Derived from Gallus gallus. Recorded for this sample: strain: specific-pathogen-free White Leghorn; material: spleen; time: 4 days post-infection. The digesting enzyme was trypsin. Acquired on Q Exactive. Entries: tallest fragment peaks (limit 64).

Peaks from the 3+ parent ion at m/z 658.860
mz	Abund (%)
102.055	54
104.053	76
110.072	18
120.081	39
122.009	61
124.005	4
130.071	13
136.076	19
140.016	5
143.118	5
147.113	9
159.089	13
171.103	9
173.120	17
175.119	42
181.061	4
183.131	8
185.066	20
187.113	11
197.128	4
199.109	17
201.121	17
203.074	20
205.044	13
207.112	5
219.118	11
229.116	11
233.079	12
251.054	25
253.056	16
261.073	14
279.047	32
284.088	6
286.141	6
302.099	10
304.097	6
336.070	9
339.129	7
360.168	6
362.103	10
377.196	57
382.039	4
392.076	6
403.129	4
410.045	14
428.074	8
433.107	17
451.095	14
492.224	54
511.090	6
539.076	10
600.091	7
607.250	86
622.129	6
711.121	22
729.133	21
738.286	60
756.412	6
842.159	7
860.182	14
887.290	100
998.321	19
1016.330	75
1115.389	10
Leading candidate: EC[Methylthio]C[Methylthio]EGDMVEC[Methylthio]MDDMAR
P(correct): 0.99
Lower-ranked matches: n/a
Mods: methylthio (MMTS) blocking on C2, methylthio (MMTS) blocking on C3 and methylthio (MMTS) blocking on C10
Chemical formula: C70H115N19O29S9
Matched intensity: 64%
Organism: Gallus gallus
Measured neutral mass: 1973.558 Da
Residues whose order the peaks leave open: E1-C2, C3-D6, M14-A15
Annotated peaks: 102.06 [a1+] | 104.05 [imm(M)] | 175.12 [y1+] | 229.12 [VE internal] | 251.05 [a2+] | 279.05 [b2+] | 284.09 [EGD-H2O internal] | 302.10 [EGD internal] | 304.10 [GDM internal] | 336.07 [C[Methylthio]EG internal] | 360.17 [y3-NH3+] | 362.10 [MDD internal] | 377.20 [y3+] | 451.10 [C[Methylthio]EGD internal] | 492.22 [y4+] | 539.08 [b4-H2O+] | 607.25 [y5+] | 711.12 [b6-H2O+] | 729.13 [b6+] | 738.29 [y6+] | 842.16 [b7-H2O+] | 860.18 [b7+] | 887.29 [y7+] | 998.32 [y8-H2O+] | 1016.33 [y8+] | 1115.39 [y9+]